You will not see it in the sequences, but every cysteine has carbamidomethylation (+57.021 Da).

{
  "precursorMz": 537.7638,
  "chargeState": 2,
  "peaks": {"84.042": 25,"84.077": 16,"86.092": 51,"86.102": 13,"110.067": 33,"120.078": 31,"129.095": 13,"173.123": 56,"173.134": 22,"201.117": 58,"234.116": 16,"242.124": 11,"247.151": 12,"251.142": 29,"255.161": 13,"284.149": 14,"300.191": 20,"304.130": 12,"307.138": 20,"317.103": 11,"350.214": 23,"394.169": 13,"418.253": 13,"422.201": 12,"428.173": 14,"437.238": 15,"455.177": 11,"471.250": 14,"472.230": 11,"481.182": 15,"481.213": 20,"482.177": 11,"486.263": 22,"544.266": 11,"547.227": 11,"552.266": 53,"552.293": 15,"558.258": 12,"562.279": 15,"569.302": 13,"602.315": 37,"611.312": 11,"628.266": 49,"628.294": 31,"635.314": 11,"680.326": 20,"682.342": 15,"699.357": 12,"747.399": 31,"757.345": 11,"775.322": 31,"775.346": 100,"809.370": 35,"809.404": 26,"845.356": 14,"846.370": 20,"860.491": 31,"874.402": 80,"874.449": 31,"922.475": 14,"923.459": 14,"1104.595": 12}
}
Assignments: imm. F 120.08 | b2 201.12 | b3 300.19 | y2 307.14 | y3 394.17 | y4 481.21 | y5 628.27 | y6-H2O 757.35 | y6 775.35 | y7 874.40
Ranking:
1) SIVFFSSCK, 0.99
Molecular formula: C49H75N11O14S
Calculated monoisotopic mass: 1073.5216 Da
Mass error: -7.9 ppm
Matched intensity: 28%
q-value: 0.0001
Organism: Homo sapiens
Precursor neutral mass: 1073.513 Da

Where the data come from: Derived from Homo sapiens. Recorded for this sample: strain: induced pluripotent stem cell line 606A1, passage 46; material: cell lysate. The proteins underwent trypsin digestion. Acquired on TripleTOF 5600.